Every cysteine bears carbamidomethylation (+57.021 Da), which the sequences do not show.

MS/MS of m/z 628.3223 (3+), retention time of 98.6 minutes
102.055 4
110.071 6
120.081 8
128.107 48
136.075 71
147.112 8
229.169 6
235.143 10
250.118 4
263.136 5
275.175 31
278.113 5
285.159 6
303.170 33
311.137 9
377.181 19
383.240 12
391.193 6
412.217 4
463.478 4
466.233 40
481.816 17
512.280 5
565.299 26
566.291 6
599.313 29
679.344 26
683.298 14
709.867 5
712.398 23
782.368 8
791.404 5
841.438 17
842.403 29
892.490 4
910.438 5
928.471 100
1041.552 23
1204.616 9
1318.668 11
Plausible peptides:
1. [Acetyl]-IFYVNYLSELSEHVK - almost certain, 99%
PTMs: acetylation on the N-terminus; Chemical formula: C89H131N19O26; Calculated mass: 1881.9513 Da; Share of listed intensity explained: 90%; Bond coverage: 12 of 14; From protein: Rho GTPase-activating protein 1 (ARHGAP1, Q07960)
Fragment annotation:
102.055,imm E
110.071,imm H
120.081,imm F
128.107,a1
136.075,imm Y
147.112,y1
235.143,internal YV-CO
250.118,internal NY-CO
263.136,internal YV
275.175,a2
278.113,internal NY
285.159,b2-H2O
303.170,b2
311.137,internal FY
377.181,internal YVN
383.240,y3
391.193,internal NYL
412.217,y7-H2O 2+
466.233,b3
512.280,y4
565.299,b4
599.313,y5
679.344,b5
712.398,y6
841.438,y7
842.403,b6
928.471,y8
1041.552,y9
1204.616,y10
1318.668,y11

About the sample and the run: This one is from Homo sapiens. The peptides come from proteins digested with trypsin. The spectra were recorded with HCD fragmentation.